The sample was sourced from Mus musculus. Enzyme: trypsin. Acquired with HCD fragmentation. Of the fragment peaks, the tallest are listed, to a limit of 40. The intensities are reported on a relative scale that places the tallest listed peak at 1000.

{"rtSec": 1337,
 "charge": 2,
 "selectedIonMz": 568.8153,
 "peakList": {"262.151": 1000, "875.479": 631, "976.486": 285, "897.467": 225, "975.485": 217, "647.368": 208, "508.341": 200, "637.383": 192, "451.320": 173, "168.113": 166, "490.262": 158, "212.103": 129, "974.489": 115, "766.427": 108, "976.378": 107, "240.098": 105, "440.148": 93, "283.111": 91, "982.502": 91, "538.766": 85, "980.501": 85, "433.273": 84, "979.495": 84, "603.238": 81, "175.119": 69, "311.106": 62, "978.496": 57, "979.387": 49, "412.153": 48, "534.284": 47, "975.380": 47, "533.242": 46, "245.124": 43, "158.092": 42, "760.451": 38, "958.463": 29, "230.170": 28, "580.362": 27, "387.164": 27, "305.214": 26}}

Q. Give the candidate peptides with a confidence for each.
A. [+304.2071]-QVDLDSR (99%)

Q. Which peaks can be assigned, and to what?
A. 158.092 y1-NH3+, 175.119 y1+, 245.124 y2-NH3+, 262.151 y2+, 305.214 tag ion, 433.273 b1+, 490.262 y4+, 647.368 b3+, 760.451 b4+, 875.479 b5+

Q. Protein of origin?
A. E3 ubiquitin-protein ligase MYCBP2 (Mycbp2, Q7TPH6), residues 3899 to 3905.